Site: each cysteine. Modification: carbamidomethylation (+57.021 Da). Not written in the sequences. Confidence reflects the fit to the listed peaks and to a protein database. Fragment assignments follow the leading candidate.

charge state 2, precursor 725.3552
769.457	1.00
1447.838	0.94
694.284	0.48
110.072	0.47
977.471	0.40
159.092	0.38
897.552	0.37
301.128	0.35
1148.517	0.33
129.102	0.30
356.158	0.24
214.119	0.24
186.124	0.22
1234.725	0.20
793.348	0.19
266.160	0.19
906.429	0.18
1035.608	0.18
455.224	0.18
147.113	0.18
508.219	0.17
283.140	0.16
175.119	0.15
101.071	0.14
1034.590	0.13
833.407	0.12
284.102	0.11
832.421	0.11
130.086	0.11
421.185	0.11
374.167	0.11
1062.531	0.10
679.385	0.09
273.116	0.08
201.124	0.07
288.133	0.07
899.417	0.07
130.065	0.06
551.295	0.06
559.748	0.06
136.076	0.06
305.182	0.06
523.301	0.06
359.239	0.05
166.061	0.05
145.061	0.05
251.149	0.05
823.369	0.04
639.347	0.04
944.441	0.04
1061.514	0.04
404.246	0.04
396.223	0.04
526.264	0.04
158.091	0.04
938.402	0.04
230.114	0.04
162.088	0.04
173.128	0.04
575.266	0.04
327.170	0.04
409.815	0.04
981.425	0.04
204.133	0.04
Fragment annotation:
147.113	y1 +K
204.133	y2 +G
421.185	y4 +GC
508.219	y5 +S
694.284	y7 +GE
793.348	y8 +V
906.429	y9 +L
977.471	y10 +A
145.061	b2 +SG
273.116	b3 +Q
374.167	b4 +T
129.102	y1-H2O
130.086	y1-NH3
186.124	y2-H2O
356.158	b4-H2O
455.224	b5-H2O
526.264	b6-H2O
639.347	b7-H2O
101.071	immonium Q
First choice: SGQTVALVGESGCGK
Estimated confidence: 99%
Other possibilities: nothing close
Theoretical neutral mass: 1448.6929 Da
Explained intensity: 32%
Cleavages seen: 11 of 14
Observed mass: 1448.696 Da

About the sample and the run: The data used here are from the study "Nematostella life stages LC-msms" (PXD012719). The sample originates from Nematostella vectensis. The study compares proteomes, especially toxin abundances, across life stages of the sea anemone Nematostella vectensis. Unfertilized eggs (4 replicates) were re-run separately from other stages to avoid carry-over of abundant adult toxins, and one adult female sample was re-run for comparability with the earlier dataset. enzyme=trypsin. Which instrument? Q Exactive. Processing: isotope clusters collapsed and converted to charge 1; other peaks left as measured.